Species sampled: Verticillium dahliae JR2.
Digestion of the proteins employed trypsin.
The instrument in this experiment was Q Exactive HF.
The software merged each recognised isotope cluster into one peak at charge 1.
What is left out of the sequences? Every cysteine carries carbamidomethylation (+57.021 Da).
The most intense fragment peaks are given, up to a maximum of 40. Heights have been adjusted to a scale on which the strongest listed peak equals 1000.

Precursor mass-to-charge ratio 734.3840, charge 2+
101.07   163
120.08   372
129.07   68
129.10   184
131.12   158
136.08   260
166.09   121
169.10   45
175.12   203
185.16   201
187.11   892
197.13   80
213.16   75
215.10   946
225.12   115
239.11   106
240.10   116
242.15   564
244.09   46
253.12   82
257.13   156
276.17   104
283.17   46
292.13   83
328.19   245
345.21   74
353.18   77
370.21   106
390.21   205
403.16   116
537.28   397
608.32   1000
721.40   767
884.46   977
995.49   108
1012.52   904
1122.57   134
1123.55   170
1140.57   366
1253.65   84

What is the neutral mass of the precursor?
Neutral mass: 1466.753 Da; formula: (m/z − 1.00728) × 2.

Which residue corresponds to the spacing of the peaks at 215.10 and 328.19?
The step is 113.09; leucine or isoleucine (L/I) has residue mass 113.08 and matches it.

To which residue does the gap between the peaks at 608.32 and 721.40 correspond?
Observed difference: 113.08. Matching residue: leucine or isoleucine (L/I). Residue mass: 113.08.

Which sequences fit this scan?
DVLQQYIAFNTR, confident

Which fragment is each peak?
y1 = 175.12 | y2 = 276.17 | y3 = 390.21 | y4 = 537.28 | y5 = 608.32 | y6 = 721.40 | y7 = 884.46 | y8 = 1012.52 | y9 = 1140.57 | y10 = 1253.65 | b2 = 215.10 | b3 = 328.19 | y8-NH3 = 995.49 | y9-H2O = 1122.57 | y9-NH3 = 1123.55 | a2 = 187.11 | VL-CO internal = 185.16 | VL internal = 213.16 | LQ internal = 242.15 | QQ internal = 257.13 | QY internal = 292.13 | LQQ internal = 370.21 | Q immonium = 101.07 | F immonium = 120.08 | Y immonium = 136.08